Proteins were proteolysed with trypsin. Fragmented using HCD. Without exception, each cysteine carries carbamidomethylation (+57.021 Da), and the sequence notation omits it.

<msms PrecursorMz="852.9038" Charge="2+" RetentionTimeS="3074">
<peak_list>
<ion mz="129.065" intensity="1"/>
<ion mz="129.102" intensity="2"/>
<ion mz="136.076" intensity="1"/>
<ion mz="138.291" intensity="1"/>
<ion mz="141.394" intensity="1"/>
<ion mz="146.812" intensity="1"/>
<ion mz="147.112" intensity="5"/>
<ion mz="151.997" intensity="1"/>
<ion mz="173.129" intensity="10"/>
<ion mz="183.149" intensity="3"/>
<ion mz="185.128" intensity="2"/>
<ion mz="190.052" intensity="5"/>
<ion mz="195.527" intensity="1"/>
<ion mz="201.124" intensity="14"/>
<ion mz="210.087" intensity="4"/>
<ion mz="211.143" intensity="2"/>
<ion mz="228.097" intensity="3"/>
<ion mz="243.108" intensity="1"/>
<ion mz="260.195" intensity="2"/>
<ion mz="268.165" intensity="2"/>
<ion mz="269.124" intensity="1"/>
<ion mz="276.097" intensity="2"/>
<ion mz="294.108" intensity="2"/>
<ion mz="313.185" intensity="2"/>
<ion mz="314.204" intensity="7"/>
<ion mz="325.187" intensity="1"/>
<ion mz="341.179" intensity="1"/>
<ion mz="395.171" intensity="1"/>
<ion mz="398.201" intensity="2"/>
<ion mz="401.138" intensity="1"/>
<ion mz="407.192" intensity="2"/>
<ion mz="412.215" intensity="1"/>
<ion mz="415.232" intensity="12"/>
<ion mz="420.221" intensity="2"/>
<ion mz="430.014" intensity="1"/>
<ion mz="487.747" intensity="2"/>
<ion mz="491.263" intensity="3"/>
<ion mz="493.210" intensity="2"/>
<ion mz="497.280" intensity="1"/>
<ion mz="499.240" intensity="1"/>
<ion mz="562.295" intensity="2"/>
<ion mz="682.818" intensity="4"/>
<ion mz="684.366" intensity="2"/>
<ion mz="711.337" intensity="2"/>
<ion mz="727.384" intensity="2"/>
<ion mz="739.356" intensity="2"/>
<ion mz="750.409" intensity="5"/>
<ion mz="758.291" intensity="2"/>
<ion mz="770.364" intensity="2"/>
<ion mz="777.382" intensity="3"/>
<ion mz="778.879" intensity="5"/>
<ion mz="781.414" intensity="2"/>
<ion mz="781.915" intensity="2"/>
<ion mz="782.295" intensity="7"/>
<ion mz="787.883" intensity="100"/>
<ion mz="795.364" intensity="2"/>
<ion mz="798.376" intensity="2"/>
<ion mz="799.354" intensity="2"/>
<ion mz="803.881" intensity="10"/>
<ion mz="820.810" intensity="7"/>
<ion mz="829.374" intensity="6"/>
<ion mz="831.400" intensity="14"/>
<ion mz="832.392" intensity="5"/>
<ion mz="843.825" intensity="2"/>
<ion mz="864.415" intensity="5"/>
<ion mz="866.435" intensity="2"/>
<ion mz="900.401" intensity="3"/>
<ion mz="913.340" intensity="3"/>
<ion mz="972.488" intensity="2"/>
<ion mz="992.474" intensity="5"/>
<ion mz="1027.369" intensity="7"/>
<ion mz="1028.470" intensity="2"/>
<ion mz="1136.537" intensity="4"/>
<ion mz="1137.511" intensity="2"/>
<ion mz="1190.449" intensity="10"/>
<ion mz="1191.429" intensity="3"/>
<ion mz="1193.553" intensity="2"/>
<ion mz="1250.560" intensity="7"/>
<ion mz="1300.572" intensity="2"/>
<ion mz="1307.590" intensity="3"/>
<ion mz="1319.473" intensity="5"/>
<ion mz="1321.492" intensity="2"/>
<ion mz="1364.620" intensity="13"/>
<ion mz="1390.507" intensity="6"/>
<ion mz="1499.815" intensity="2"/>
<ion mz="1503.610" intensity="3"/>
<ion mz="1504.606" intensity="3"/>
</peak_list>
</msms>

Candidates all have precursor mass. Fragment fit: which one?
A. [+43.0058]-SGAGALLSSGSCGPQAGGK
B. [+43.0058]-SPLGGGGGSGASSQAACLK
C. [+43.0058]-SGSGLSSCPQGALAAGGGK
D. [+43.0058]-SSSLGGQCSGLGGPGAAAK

Answer: B
The b and y ions that match come to 2 for A, 19 for B, 3 for C and 2 for D.

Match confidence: 0.99
Peak identities: 129.065 (internal GA); 129.102 (y1-H2O); 147.112 (y1); 183.149 (internal PL-CO); 210.087 (b2-H2O); 211.143 (internal PL); 228.097 (b2); 260.195 (y2); 268.165 (internal PLG); 313.185 (a3); 325.187 (internal PLGG); 341.179 (b3); 398.201 (b4); 420.221 (y3); 487.747 (y10-H2O^2+); 491.263 (y4); 562.295 (y5); 682.818 (y16^2+); 739.356 (y17^2+); 777.382 (y7); 778.879 (y18-H2O^2+); 787.883 (y18^2+); 864.415 (y8); 992.474 (y10); 1136.537 (y12); 1193.553 (y13); 1250.560 (y14); 1307.590 (y15); 1364.620 (y16)